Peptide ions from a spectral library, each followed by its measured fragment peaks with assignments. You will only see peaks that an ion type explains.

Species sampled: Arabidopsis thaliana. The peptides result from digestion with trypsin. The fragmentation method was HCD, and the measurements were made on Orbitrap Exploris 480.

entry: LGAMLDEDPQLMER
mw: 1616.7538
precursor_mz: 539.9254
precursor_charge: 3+
MZ: [548.287,773.399,387.203,435.203,242.151,175.120,676.345,226.119,217.138,171.113,659.320,378.690,373.191,245.078,229.119,260.107,845.374,304.162,360.159,486.274,245.133,601.302,143.118,201.124,360.105,458.282,1132.496,345.197]
int: [1.00,0.86,0.62,0.50,0.41,0.37,0.36,0.34,0.34,0.29,0.29,0.27,0.23,0.20,0.17,0.15,0.14,0.13,0.13,0.11,0.11,0.11,0.10,0.10,0.10,0.09,0.09,0.09]
assignment: ["y4","y6","y6^2","y3","b3","y1","y5","int. PQ","int. ML-CO","b2","y5-NH3","y6-NH3^2","b4","int. DE","int. LD","int. GAM","b8","y2","int. MLD","b5","int. ML","b6","a2","int. LD-CO","int. DED","a5","y9","a4"]
ID confidence: secure

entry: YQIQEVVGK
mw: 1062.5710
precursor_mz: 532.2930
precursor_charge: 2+
MZ: [136.076,772.459,292.130,204.135,303.204,659.375,883.492,371.194,470.263,275.104,642.348,402.273,242.151,129.103,441.757,357.178,258.109,147.113,900.519,641.364,353.183,456.247,186.124,130.087,264.135,405.214,229.119]
int: [1.00,0.39,0.32,0.19,0.18,0.14,0.12,0.12,0.10,0.09,0.08,0.08,0.07,0.07,0.07,0.06,0.06,0.05,0.04,0.04,0.03,0.03,0.03,0.03,0.03,0.03,0.02]
assignment: ["Imm-Y","y7","b2","y2","y3","y6","y8-NH3","int. IQE","int. IQEV","b2-NH3","y6-NH3","y4","int. QI","y1-H2O","y8-H2O^2","int. QEV","int. QE","y1","y8","y6-H2O","int. IQE-H2O","int. QEVV","y2-H2O","y1-NH3","a2","b3","int. EV"]
ID confidence: secure

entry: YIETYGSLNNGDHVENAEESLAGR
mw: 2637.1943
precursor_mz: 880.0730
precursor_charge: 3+
MZ: [249.160,136.076,984.956,277.155,1075.504,1181.533,1066.488,1117.013,1174.571,856.388,1172.530,976.446,1311.630,946.461,956.446,1057.977,503.295,406.199,912.931,632.338,761.380,1108.507,303.178,832.419,799.368,1483.682,232.141,489.234,1057.484,1711.772,975.948,507.247,742.346,243.135,847.879]
int: [1.00,0.73,0.47,0.34,0.30,0.23,0.23,0.22,0.16,0.16,0.14,0.14,0.14,0.13,0.12,0.10,0.10,0.10,0.10,0.09,0.08,0.08,0.08,0.08,0.08,0.07,0.07,0.06,0.06,0.05,0.05,0.05,0.04,0.04,0.04]
assignment: ["a2","Imm-Y","y19^2","b2","y10","y22^2","y20^2","y21^2","y11","y16^2","y22-H2O^2","y19-NH3^2","y12","y9","y18^2","y20-NH3^2","y5","b3","y17^2","y6","y7","y21-NH3^2","y3","y8","y15^2","y14","y2","b4-H2O","y10-H2O","y16","y19-H2O^2","b4","y14^2","int. IE","y16-NH3^2"]
ID confidence: secure

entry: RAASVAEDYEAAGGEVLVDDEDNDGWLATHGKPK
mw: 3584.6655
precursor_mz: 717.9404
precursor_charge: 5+
MZ: [800.391,136.076,899.407,948.942,485.283,556.321,1005.484,244.166,685.365,963.456,546.752,841.894,738.427,1092.497,784.381,1094.618,244.094,851.518,890.899,582.271,719.859,667.390,429.282,343.162,315.130,293.113,201.088,482.230,662.346,1163.538,566.343,1055.018,400.699,939.938,129.103]
int: [1.00,0.88,0.79,0.52,0.40,0.37,0.31,0.31,0.26,0.25,0.22,0.21,0.19,0.18,0.17,0.17,0.17,0.16,0.16,0.15,0.15,0.12,0.11,0.11,0.11,0.11,0.11,0.11,0.10,0.10,0.10,0.10,0.10,0.09,0.09]
assignment: ["b8","Imm-Y","y16^2","y17^2","b5","b6","y18^2","y2","b7","b9","b10^2","y15^2","y7","b10","y14^2","y10","int. GGE","y8","y16-NH3^2","b11^2","y13^2","y6","y4","int. GGEV","int. AGGE","int. YE","int. AE","b9^2","y12^2","b11","y5","y19^2","b8^2","y17-H2O^2","y1-H2O"]
ID confidence: secure

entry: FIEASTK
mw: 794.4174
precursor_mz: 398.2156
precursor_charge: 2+
MZ: [120.081,233.166,535.272,129.103,648.359,147.113,517.262,130.087,406.231,335.194,248.161,261.161,201.088,230.151,390.203]
int: [1.00,0.58,0.58,0.23,0.23,0.19,0.16,0.16,0.15,0.15,0.12,0.05,0.04,0.03,0.03]
assignment: ["Imm-F","a2","y5","y1-H2O","y6","y1","y5-H2O","y1-NH3","y4","y3","y2","b2","int. EA","y2-H2O","b3"]
ID confidence: secure